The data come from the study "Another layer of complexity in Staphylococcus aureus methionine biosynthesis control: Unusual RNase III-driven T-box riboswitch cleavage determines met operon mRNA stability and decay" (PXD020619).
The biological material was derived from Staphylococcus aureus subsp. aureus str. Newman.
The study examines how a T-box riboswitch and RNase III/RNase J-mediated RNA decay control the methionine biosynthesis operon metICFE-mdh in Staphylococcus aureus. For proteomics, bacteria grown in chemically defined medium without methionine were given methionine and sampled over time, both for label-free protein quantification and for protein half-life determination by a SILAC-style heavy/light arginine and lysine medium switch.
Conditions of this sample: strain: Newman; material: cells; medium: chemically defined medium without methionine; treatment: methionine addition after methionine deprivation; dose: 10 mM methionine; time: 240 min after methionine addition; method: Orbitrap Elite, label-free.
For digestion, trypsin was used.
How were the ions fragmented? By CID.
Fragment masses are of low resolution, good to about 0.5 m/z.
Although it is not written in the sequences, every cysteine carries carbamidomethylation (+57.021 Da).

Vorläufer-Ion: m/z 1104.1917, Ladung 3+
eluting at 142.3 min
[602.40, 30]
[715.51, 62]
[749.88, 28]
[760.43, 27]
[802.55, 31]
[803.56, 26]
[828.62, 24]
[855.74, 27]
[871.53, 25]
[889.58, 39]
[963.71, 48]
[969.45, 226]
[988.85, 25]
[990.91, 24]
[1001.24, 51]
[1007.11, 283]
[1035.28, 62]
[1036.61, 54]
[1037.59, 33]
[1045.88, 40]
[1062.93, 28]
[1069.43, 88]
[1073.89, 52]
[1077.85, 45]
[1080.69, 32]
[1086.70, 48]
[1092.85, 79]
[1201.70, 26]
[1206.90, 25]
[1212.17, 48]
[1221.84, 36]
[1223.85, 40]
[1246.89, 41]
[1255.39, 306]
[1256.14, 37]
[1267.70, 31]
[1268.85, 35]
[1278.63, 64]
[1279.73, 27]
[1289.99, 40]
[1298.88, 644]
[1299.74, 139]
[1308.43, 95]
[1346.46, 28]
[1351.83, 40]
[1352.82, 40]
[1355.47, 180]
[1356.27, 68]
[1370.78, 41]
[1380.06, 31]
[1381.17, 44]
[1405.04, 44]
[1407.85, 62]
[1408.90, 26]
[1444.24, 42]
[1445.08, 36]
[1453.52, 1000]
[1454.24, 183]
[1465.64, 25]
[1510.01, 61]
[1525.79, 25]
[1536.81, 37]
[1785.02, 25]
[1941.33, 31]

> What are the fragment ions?
1453.52 y26²⁺; 1298.88 y23²⁺; 1255.39 y22²⁺; 1007.11 y27³⁺; 969.45 y26³⁺; 1355.47 y24²⁺; 1092.85 y19²⁺; 1278.63 y11; 715.51 b6; 1035.28 y18²⁺; 1407.85 y12; 1405.04 y25²⁺; 1370.78 b12; 1045.88 b19²⁺; 889.58 y7; 1536.81 y13; 802.55 b7; 602.40 b5; 1279.73 y11 13C; 760.43 y6; 1408.90 y12 13C; 1785.02 y15; 1206.90 y21²⁺

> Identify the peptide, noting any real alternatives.
YELPVISPIDDKGVFTEEGGQFEGMFYDK
Estimated confidence: 99%
Competing matches: nothing close

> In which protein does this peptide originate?
Isoleucine--tRNA ligase (ileS, A6QG93), residues 341 to 369.

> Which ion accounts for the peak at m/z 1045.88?
m/z 1045.88 is b19²⁺: the first 19 residues (YELPVISPIDDKGVFTEEG), charge 2+.

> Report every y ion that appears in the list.
y6, y7, y11, y12, y13, y15, y18, y19, y21, y22, y23, y24, y25, y26 and y27.